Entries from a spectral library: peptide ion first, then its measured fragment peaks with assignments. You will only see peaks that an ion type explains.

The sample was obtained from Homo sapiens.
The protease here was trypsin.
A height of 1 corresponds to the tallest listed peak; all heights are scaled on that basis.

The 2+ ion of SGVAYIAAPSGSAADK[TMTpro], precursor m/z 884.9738
1036.559: 1.000 y8
451.320: 0.690 y1
244.129: 0.466 b3
315.166: 0.459 b4
566.347: 0.312 y2
637.384: 0.254 y3
235.108: 0.233 int AY
478.230: 0.222 b5
136.076: 0.219 imm. Y
348.192: 0.210 int AYI
450.235: 0.192 a5
1107.597: 0.186 y9
297.156: 0.162 b4-H2O
1178.635: 0.150 y10
852.474: 0.148 y6
708.422: 0.145 y4
939.507: 0.135 y7
460.219: 0.134 b5-H2O
305.214: 0.114 whole tag
249.160: 0.111 int YI-CO
207.113: 0.111 int AY-CO
277.155: 0.102 int YI
795.452: 0.088 y5
1018.550: 0.087 y8-H2O
287.171: 0.081 a4
419.229: 0.075 int AYIA
Probability correct: 99%